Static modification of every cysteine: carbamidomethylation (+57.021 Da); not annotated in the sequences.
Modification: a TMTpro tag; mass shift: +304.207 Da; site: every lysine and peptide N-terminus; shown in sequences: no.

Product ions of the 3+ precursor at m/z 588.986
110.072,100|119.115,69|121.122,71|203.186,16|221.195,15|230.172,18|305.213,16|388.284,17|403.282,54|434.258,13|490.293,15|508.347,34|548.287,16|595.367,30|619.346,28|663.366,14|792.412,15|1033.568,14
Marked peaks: y2+ +GK (508.347) | y3+ +S (595.367) | b1+ +E (434.258) | b3+ +NA (619.346) | Imm-H (110.072) | whole tag (305.213)
Putative peptide: ENAIDGEHSGK
Match probability: 90%
Mods: only the fixed ones
Chemical formula: C62[13C]14H123N17[15N]4O26
Calculated monoisotopic mass: 1763.9299 Da
Intensity explained: 40%
Cleavages seen: 4 of 10
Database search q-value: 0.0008
Neutral mass: 1763.936 Da

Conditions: The origin of the sample is Mus musculus. Protein cleavage by trypsin. The experiment used Orbitrap Fusion Lumos as its mass spectrometer.